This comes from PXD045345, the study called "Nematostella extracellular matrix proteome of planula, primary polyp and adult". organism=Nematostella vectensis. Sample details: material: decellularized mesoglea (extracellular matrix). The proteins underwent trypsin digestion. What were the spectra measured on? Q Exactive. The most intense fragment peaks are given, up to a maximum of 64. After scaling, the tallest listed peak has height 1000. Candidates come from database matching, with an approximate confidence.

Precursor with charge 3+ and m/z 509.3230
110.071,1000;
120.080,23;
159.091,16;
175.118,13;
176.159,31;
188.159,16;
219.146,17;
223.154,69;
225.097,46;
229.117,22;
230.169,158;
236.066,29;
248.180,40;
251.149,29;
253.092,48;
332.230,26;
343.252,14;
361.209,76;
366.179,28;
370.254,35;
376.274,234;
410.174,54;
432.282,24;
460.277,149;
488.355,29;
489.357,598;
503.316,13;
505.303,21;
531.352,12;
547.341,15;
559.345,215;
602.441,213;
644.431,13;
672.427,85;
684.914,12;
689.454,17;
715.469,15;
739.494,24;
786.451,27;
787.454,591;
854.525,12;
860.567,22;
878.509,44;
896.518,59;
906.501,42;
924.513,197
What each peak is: 110.07 = immonium H; 489.36 = y2; 787.45 = b5; 376.27 = y1; 559.35 = b3; 602.44 = y3; 924.51 = b6; 230.17 = intact tag; 460.28 = b2; 672.43 = b4; 361.21 = b1; 223.15 = internal HI-CO; 896.52 = a6; 253.09 = internal DH; 225.10 = internal DH-CO; 906.50 = b6-H2O; 370.25 = y4++; 251.15 = internal HI; 739.49 = y4; 432.28 = a2; 229.12 = internal ID; 503.32 = precursor-H2O+++; 644.43 = a4; 854.53 = y5; 531.35 = a3
Sequence: (tmt)-MVVIDHILK(tmt)
ID confidence: secure
Modifications: a TMT 6/10/11-plex tag on the N-terminus and a TMT 6/10/11-plex tag on K9
Chemical formula: C65[13C]8H126N14[15N]2O16S
Calculated mass: 1524.9468 Da
Precursor error: +0.3 ppm
Matched intensity: 89%
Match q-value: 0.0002
Protein match: ADF-H domain-containing protein (NEMVEDRAFT_v1g227079, A7SDL8)
Protein's organism: Nematostella vectensis
Measured neutral mass: 1524.947 Da
Order not shown by the fragments: none